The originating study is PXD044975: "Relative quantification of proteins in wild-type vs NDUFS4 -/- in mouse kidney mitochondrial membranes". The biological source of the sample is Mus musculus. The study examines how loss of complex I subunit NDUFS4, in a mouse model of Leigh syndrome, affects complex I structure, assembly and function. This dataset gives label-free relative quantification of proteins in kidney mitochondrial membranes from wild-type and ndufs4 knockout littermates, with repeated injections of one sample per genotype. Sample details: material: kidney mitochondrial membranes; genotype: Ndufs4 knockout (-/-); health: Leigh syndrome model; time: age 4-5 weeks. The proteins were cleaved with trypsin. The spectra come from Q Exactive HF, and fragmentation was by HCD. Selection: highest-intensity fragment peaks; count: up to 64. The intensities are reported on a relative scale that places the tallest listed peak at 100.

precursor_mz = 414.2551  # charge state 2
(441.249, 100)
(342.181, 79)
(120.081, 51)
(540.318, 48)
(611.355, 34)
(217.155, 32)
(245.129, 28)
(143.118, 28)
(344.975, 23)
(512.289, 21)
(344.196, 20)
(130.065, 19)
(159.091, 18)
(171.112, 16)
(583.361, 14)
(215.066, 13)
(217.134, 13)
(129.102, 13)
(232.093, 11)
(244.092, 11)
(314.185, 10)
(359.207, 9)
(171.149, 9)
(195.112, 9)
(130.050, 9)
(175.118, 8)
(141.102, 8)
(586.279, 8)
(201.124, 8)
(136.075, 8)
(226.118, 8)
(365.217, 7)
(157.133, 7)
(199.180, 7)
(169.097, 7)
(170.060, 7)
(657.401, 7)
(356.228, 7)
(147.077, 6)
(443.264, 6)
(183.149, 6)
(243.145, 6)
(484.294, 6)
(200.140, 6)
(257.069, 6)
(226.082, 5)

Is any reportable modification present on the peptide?
No reportable modification.

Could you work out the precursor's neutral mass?
The value is 826.496 Da, the product of (m/z − 1.00728) and 2.

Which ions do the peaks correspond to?
y2 217.155 | y6 657.401 | b2 171.112 | b4 365.217 | b5 512.289 | b6 611.355 | a2 143.118 | a5 484.294 | a6 583.361 | PPF internal 342.181 | PFV internal 344.196 | PPFV internal 441.249 | PFVV internal 443.264 | PPFVV internal 540.318 | imm(F) 120.081

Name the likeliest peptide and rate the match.
VAPPFVVV, probable, 90%

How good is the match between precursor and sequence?
Compared with the calculated m/z (414.2549), the error amounts to +0.4 ppm.